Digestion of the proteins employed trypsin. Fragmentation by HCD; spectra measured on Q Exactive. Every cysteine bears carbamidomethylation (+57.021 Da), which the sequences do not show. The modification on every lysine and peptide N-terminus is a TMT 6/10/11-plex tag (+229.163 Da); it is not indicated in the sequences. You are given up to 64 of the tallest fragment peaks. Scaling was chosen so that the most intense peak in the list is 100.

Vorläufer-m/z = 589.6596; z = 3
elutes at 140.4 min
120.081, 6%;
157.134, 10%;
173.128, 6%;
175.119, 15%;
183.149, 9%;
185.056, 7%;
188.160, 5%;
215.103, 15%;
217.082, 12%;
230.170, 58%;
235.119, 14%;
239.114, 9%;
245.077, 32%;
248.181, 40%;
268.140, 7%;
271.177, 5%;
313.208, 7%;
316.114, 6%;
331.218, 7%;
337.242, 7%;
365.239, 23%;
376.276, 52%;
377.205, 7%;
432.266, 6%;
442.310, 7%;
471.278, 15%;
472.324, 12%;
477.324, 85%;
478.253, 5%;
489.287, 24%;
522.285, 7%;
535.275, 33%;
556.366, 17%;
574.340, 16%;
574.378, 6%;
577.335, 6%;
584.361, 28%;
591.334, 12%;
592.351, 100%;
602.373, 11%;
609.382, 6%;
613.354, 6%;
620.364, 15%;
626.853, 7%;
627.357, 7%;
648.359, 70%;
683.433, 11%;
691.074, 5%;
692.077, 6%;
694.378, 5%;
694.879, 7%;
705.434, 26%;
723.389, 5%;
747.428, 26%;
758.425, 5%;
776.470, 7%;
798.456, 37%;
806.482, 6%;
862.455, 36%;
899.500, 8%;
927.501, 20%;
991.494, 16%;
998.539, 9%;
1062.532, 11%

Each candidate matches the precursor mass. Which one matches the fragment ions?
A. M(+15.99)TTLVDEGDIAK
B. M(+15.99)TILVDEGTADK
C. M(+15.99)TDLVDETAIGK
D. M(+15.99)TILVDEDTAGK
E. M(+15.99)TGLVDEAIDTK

Best fit: E
Number of matched b and y ions: 3 for A, 4 for B, 3 for C, 4 for D and 13 for E.

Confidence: 99%
Annotated peaks: y3 (592.35), y2 (477.32), b4 (648.36), cleaved tag (230.17), y1 (376.28), b6-CH4SO (798.46), b6 (862.46), b3 (535.28), internal DE (245.08), b4-CH4SO (584.36), y4 (705.43), b5 (747.43), b7-CH4SO (927.50), y3-H2O (574.34), b7 (991.49), b3-CH4SO (471.28), a4 (620.36), internal VD (215.10), internal DT (217.08), b5-CH4SO (683.43), b8 (1062.53), b8-CH4SO (998.54), y5 (776.47), b1 (377.21), internal DEA (316.11), b2 (478.25)